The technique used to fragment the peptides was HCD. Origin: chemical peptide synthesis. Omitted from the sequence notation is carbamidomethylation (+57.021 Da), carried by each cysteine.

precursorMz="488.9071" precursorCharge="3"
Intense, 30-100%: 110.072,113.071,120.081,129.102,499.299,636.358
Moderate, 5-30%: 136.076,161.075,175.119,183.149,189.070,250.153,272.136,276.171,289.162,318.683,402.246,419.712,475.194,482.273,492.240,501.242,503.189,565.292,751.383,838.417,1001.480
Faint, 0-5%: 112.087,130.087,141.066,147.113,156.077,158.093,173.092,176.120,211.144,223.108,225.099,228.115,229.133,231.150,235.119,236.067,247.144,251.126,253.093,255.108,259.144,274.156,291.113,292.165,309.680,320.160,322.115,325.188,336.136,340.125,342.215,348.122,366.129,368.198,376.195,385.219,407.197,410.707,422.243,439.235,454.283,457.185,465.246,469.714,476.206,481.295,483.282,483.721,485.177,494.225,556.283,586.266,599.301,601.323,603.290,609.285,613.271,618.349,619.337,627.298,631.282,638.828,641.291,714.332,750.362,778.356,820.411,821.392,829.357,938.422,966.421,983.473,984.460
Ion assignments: y1 +R = 175.119; y2 +N = 289.162; y3 +L = 402.246; y4 +P = 499.299; y4(2+) = 250.153; y5 +H = 636.358; y5(2+) = 318.683; y6 +D = 751.383; y6(2+) = 376.195; y7 +S = 838.417; y7(2+) = 419.712; y8 +Y = 1001.480; y8(2+) = 501.242; y9(2+) +K = 565.292; y10(2+) +F = 638.828; b2 +GM = 189.070; b3 +F = 336.136; b5 +KY = 627.298; b6 +S = 714.332; b7 +D = 829.357; b8 +H = 966.421; y1-NH3 = 158.093; y2-NH3 = 272.136; y3-NH3 = 385.219; y4-NH3 = 482.273; y5-NH3 = 619.337; y7-H2O = 820.411; y7-NH3 = 821.392; y7-H2O(2+) = 410.707; y8-H2O = 983.473; y8-NH3 = 984.460; y8-H2O(2+) = 492.240; y9-H2O(2+) = 556.283; b5-H2O = 609.285; b8-NH3(2+) = 475.194; a2 = 161.075; a5 = 599.301; a8 = 938.422; int PL-CO = 183.149; int PL = 211.144; int DH-CO = 225.099; int HP = 235.119; int DH = 253.093; int FK = 276.171; int KY = 292.165; int SDH-H2O = 322.115; int PLN = 325.188; int SDH = 340.125; int YSD-H2O = 348.122; int YSD = 366.129; int FKY = 439.235; int KYSD = 494.225; int YSDH = 503.189; immonium H = 110.072; immonium R-NH3 = 112.087; immonium F = 120.081; immonium Y = 136.076
Possible identities: {"GMFKYSDHPLNR": "99%"}
Calculated mass: 1463.6980 Da
Precursor mass error: +1.0 ppm
Matched intensity: 73%
Neutral mass: 1463.699 Da
Residues whose order the peaks leave open: G1-M2